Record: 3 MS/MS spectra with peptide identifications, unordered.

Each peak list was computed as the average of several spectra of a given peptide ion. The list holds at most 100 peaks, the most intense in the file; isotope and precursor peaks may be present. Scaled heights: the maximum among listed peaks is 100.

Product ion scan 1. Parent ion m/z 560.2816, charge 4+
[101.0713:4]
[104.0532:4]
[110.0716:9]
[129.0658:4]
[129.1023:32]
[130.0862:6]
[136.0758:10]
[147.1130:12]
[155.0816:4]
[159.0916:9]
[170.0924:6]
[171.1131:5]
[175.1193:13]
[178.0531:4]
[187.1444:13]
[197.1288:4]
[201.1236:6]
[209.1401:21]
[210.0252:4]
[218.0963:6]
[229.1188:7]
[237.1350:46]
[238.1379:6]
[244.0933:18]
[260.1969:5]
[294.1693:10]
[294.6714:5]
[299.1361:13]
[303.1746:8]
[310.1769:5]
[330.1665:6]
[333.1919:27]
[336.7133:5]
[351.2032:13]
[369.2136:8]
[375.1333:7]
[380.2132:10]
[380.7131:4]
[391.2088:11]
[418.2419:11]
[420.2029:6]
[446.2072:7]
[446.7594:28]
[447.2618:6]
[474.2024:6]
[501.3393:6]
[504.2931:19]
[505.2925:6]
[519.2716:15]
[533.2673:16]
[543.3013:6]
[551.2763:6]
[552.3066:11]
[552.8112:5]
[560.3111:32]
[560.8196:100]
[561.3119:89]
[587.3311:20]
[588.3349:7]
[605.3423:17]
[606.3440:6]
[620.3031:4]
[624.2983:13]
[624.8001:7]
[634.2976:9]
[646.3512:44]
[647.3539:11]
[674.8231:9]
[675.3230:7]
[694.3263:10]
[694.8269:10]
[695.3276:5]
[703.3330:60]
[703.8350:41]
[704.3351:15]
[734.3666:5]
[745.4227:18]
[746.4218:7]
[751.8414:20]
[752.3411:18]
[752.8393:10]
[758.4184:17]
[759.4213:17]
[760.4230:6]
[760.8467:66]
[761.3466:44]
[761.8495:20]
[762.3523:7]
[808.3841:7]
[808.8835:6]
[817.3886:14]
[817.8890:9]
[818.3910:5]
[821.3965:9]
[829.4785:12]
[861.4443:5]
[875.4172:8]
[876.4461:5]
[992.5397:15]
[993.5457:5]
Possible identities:
- HVPGITLDGTGRTNGQDVNMR: secure
Peak annotations:
ion	m/z
y1	175.1193
y3	420.2029
y4	519.2716
y5	634.2976
y11++	624.2983
y12++	674.8231
y13++	703.3330
y14++	760.8467
y15++	817.3886
b2	237.1350
b4	391.2088
b5	504.2931
b6	605.3423
b6++	303.1746
y13-H2O++	694.3263
y14-H2O++	751.8414
y15-H2O++	808.3841
b6-H2O	587.3311
b6-H2O++	294.1693
a2	209.1401
internal PG	155.0816
internal GI	171.1131
internal VP	197.1288
internal LD-CO	201.1236
internal LD	229.1188
internal QD	244.0933
internal TLD	330.1665
internal PGIT	369.2136
imm. Q	101.0713
imm. M	104.0532
imm. H	110.0716
b2 M+1	238.1379
b6-H2O++ M+1	294.6714
b5 M+1	505.2925
b6-H2O M+1	588.3349
b6 M+1	606.3440
y11++ M+1	624.8001
y12++ M+1	675.3230
y13-H2O++ M+1	694.8269
y13-H2O++ M+2	695.3276
y13++ M+1	703.8350
y13++ M+2	704.3351
y14-H2O++ M+1	752.3411
y14-H2O++ M+2	752.8393
y14++ M+1	761.3466
y14++ M+2	761.8495
y14++ M+3	762.3523
y15-H2O++ M+1	808.8835
y15++ M+1	817.8890
y15++ M+2	818.3910

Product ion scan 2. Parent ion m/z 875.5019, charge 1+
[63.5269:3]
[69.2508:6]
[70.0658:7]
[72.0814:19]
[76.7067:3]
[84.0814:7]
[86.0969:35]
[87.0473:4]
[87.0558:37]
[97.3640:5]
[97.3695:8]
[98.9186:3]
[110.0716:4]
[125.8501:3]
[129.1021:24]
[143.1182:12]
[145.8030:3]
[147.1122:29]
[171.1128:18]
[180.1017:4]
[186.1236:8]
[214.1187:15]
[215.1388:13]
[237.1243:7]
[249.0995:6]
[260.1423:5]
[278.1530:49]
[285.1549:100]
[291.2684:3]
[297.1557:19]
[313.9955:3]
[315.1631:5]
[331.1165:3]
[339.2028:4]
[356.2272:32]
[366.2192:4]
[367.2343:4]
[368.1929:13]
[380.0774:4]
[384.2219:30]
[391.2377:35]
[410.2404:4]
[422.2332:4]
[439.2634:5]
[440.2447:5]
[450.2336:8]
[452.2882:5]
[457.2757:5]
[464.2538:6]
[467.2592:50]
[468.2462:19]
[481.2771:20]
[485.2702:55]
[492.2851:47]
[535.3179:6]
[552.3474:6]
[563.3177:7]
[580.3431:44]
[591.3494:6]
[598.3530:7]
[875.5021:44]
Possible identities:
- GLNVTIMK: secure
Peak annotations:
ion	m/z
y1	147.1122
y2	278.1530
y3	391.2377
y4	492.2851
y5	591.3494
b2	171.1128
b3	285.1549
b4	384.2219
b5	485.2702
b6	598.3530
y1-H2O	129.1021
y2-H2O	260.1423
b4-H2O	366.2192
b5-H2O	467.2592
b5-NH3	468.2462
b6-H2O	580.3431
a2	143.1182
a4	356.2272
a5	457.2757
p	875.5021
internal NV-CO	186.1236
internal NV	214.1187
internal TI	215.1388
internal NVT-H2O	297.1557
internal NVT	315.1631
imm. V	72.0814
imm. K-NH3	84.0814
imm. L/I	86.0969
imm. N	87.0558

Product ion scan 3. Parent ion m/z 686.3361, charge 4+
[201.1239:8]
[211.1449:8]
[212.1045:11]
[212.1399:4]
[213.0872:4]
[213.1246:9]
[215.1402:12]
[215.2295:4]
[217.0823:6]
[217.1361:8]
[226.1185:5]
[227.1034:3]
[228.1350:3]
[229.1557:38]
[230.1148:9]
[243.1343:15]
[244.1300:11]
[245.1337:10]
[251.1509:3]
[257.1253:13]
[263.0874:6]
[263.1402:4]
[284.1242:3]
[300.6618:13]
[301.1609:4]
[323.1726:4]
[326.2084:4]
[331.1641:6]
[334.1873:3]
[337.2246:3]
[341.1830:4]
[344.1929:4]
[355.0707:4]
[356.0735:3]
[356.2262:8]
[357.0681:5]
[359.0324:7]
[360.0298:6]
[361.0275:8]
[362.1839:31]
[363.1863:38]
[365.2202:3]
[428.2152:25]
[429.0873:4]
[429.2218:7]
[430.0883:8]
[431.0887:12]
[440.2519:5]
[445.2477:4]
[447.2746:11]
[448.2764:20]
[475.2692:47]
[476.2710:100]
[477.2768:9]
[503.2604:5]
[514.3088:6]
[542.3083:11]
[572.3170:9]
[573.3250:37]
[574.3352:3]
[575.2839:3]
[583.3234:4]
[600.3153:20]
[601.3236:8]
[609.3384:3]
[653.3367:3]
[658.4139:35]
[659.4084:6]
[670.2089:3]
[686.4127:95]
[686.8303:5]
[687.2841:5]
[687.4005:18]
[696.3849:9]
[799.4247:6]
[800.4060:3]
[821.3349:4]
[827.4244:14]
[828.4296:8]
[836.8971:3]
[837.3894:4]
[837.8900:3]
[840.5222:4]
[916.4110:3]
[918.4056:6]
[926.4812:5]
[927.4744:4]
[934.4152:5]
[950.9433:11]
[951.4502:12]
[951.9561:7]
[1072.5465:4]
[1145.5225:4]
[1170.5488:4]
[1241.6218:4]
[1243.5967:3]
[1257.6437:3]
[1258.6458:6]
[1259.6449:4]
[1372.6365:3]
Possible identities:
- GRSQLPGMVEDAMKGDIDLEPFVTH: secure
Peak annotations:
ion	m/z
y2	257.1253
y4	503.2604
y5	600.3153
y5++	300.6618
b5	542.3083
b7	696.3849
b8	827.4244
b9	926.4812
b11	1170.5488
b12	1241.6218
b13	1372.6365
b16++	836.8971
b18++	950.9433
b23++	1243.5967
y4-H2O++	243.1343
b5-NH3++	263.1402
a5	514.3088
a8	799.4247
y5++ M+1	301.1609
y5 M+1	601.3236
b8 M+1	828.4296
b16++ M+1	837.3894
b16++ M+2	837.8900
b9 M+1	927.4744
b18++ M+1	951.4502
b18++ M+2	951.9561

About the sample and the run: Material from Escherichia coli was analysed. Fragmentation: HCD.